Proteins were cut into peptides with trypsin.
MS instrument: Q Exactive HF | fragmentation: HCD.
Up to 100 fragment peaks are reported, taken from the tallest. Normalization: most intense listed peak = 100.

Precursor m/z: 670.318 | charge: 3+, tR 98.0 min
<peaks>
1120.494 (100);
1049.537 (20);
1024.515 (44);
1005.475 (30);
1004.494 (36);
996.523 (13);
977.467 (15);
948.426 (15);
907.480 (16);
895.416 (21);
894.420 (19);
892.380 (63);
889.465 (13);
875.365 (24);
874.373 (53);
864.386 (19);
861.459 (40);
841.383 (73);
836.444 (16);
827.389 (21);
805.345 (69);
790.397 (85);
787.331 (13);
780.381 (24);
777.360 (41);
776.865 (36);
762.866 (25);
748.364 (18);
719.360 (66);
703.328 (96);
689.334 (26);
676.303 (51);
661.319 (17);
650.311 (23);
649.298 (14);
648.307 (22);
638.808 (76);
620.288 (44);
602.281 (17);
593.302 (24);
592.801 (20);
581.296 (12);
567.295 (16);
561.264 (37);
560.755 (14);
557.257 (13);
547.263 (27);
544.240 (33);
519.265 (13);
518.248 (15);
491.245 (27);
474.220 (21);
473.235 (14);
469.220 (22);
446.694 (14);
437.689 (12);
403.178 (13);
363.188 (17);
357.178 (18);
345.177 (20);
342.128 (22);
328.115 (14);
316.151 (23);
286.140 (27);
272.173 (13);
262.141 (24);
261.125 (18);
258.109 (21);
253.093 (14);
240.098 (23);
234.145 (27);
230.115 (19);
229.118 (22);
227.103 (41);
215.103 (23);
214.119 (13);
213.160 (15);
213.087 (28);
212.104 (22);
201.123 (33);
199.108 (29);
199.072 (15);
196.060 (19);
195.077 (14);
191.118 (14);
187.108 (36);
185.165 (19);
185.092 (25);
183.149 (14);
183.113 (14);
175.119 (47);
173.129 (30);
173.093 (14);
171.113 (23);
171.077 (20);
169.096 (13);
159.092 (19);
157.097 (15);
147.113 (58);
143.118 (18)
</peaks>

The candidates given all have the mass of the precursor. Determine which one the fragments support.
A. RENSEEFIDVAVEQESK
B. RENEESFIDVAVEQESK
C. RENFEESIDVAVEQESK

Option C. Matched ions (b and y): 14 for A, 14 for B and 18 for C.

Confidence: fairly high, 90%
Matched peaks: 1120.494 [b9]; 790.397 [y7]; 805.345 [b6]; 719.360 [y6]; 892.380 [b7]; 147.113 [y1]; 874.373 [b7-H2O]; 676.303 [b5]; 620.288 [y5]; 777.360 [a6]; 1004.494 [y9]; 1005.475 [b8]; 286.140 [internal-DVA]; 491.245 [y4]; 234.145 [y2]; 547.263 [b4]; 316.151 [internal-SID]; 648.307 [a5]; 474.220 [y4-NH3]; 345.177 [y3-H2O]; 864.386 [a7]; 357.178 [internal-VEQ]; 602.281 [y5-H2O]; 363.188 [y3]; 977.467 [a8]; 173.093 [y3-H2O++]; 560.755 [b9++]; 473.235 [y4-H2O]; 446.694 [b7++]; 787.331 [b6-H2O]; 889.465 [y8]; 403.178 [b6++]; 519.265 [a4]; 437.689 [b7-H2O++]